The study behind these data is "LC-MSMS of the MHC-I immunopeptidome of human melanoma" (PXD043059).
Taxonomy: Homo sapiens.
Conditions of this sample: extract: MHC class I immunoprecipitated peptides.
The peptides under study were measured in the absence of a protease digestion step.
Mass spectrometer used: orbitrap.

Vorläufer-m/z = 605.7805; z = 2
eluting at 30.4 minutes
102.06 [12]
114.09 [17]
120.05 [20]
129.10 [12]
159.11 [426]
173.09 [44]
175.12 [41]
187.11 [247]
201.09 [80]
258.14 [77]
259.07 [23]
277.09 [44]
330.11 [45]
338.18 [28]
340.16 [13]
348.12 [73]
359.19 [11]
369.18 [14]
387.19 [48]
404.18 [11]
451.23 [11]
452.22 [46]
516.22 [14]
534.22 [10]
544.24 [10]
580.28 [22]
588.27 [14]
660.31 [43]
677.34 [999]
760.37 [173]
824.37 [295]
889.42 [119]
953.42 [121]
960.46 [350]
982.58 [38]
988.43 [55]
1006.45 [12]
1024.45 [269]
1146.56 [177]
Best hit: SVAEM[Oxidation]PQNYR
Est. probability: 99%
Modifications: oxidation on M5
Bonds covered: 8 of 9
Protein match: E3 ubiquitin/ISG15 ligase TRIM25 (TRIM25, Q14258)
Stretches of unproven order: S1-V2
Peak identities: y1 175.12, y2 338.18, y3 452.22, y4 580.28, y5 677.34, y6 824.37, y7 953.42, y8 1024.45, b2 187.11, b3 258.14, b4 387.19, b5 534.22, y5-NH3 660.31, y6-CH4SO 760.37, y6-NH3++ 404.18, y7-CH4SO 889.42, y8-CH4SO 960.46, y8-H2O 1006.45, b4-H2O 369.18, b5-H2O 516.22, a2 159.11, a4 359.19, internal AE-CO 173.09, internal AE 201.09, internal EM[Oxidation]-H2O 259.07, internal EM[Oxidation] 277.09, internal AEM[Oxidation]-H2O 330.11, internal PQN 340.16, internal AEM[Oxidation] 348.12, immonium E 102.06